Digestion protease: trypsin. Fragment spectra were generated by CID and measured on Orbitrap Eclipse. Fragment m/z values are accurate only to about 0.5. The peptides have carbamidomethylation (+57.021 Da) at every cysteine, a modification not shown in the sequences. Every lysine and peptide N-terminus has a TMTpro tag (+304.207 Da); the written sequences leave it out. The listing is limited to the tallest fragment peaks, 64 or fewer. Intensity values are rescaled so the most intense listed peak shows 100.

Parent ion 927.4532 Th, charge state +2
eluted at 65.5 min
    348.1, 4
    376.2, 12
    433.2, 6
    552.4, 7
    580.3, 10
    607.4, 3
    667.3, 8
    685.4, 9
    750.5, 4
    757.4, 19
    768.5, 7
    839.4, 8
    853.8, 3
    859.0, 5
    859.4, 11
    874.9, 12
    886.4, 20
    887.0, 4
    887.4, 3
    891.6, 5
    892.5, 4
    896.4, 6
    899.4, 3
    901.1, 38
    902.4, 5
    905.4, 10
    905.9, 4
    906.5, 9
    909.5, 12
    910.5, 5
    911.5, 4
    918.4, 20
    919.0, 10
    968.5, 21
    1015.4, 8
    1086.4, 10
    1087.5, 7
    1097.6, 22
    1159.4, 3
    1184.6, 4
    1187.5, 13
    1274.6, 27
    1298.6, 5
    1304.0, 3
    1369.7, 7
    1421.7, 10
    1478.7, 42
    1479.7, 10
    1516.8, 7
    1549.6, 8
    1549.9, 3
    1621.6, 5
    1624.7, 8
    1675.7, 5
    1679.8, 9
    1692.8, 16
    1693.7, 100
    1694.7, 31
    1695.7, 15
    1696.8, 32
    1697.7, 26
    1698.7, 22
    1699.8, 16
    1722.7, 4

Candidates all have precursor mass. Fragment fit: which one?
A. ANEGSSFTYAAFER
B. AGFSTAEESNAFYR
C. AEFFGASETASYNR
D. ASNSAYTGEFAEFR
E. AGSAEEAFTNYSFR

Best fit: B
b and y ion matches: 3 for A, 21 for B, 3 for C, 3 for D and 6 for E.

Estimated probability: 0.99
Identified fragments: 348.1 -> a1 | 376.2 -> b1 | 433.2 -> b2 | 552.4 -> a3 | 580.3 -> b3 | 667.3 -> b4 | 750.5 -> b5-18 | 757.4 -> y6 | 768.5 -> b5 | 839.4 -> b6 | 886.4 -> y7 | 918.4 -> precursor-18^2+ | 968.5 -> b7 | 1015.4 -> y8 | 1086.4 -> y9 | 1087.5 -> y9 isotope | 1097.6 -> b8 | 1184.6 -> b9 | 1187.5 -> y10 | 1274.6 -> y11 | 1298.6 -> b10 | 1369.7 -> b11 | 1421.7 -> y12 | 1478.7 -> y13 | 1479.7 -> y13 isotope | 1516.8 -> b12 | 1679.8 -> b13